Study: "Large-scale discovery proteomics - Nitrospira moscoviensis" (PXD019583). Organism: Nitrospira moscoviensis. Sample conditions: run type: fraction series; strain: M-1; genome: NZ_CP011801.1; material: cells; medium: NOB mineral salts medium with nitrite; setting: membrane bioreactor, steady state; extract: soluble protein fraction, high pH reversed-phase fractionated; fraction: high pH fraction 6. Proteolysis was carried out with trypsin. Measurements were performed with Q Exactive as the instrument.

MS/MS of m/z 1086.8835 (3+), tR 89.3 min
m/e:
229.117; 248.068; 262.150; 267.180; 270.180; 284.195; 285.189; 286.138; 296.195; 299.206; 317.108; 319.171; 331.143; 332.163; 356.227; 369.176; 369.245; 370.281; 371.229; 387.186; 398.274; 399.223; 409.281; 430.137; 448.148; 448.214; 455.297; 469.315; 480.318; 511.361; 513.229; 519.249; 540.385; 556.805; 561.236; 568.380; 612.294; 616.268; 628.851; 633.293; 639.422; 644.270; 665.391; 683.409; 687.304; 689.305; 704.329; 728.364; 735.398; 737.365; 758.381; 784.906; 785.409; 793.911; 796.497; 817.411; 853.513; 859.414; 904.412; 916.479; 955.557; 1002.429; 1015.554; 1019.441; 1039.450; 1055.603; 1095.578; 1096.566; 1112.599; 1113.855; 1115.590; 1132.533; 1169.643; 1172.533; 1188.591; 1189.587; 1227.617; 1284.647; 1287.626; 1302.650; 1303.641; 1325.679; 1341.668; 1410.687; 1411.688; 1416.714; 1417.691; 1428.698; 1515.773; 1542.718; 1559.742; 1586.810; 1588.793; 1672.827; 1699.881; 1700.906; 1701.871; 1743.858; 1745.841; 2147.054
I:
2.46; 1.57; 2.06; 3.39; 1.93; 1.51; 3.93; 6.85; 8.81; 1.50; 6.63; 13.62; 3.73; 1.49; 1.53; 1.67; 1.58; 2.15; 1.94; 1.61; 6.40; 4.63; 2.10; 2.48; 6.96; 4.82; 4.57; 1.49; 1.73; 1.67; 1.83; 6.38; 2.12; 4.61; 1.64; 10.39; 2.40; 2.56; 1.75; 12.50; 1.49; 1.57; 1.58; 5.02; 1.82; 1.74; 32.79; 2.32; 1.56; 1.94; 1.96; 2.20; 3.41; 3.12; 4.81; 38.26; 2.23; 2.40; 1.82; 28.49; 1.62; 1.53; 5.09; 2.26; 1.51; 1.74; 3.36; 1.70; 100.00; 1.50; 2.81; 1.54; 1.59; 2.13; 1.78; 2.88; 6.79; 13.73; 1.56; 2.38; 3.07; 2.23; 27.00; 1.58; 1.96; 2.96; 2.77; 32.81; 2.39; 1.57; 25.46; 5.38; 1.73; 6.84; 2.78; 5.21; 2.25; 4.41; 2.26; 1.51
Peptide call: GKVIGIDLGTTNSC(cam)VAIMSGGDPVVIANAEGSR
Probability correct: 0.99
Modified residues: carbamidomethylation on C14 | Chemical formula: C136H232N40O48S2 | Calculated monoisotopic mass: 3257.6384 Da | Precursor mass error: -3.0 ppm | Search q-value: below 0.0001 | Species: Nitrospira moscoviensis | Neutral mass: 3257.629 Da | Order taken from the database: G1-V3, S32-R33
Peak labels:
* 1112.599 = y11
* 817.411 = y8
* 1428.698 = y15
* 704.329 = y7
* 916.479 = y9
* 1341.668 = y14
* 1559.742 = y16
* 1284.647 = y13
* 319.171 = y3
* 633.293 = y6
* 568.380 = b6
* 296.195 = PVV internal
* 286.138 = GID internal
* 1672.827 = y17
* 1227.617 = y12
* 317.108 = SGGD internal
* 398.274 = b4
* 519.249 = y5
* 1586.810 = b16
* 1015.554 = y10
* 683.409 = b7
* 448.214 = y4
* 796.497 = b8
* 399.223 = IGID internal
* 556.805 = y11 2+
* 455.297 = b5
* 1743.858 = y18
* 285.189 = b3
* 331.143 = C(cam)VA internal
* 785.409 = b16-H2O 2+ 13C
* 267.180 = b3-H2O
* 1095.578 = y11-NH3
* 793.911 = b16 2+
* 1416.714 = b14
* 1699.881 = b17
* 616.268 = y6-NH3
* 229.117 = ID internal
* 1515.773 = b15
* 853.513 = b9
* 784.906 = b16-H2O 2+
* 370.281 = a4
* 540.385 = a6
* 409.281 = PVVI internal
* 262.150 = y2
* 758.381 = b15 2+
* 1411.688 = y15-NH3
* 270.180 = VIG internal
* 687.304 = y7-NH3
* 628.851 = b13 2+
* 1055.603 = b11
* 480.318 = PVVIA internal
* 369.176 = GDPV internal
* 387.186 = DLGT internal
* 1169.643 = b12
* 665.391 = b7-H2O
* 1410.687 = y15-H2O
* 1542.718 = y16-NH3
* 248.068 = SC(cam) internal
* 284.195 = IGI internal
* 2147.054 = b22
* 332.163 = IMS internal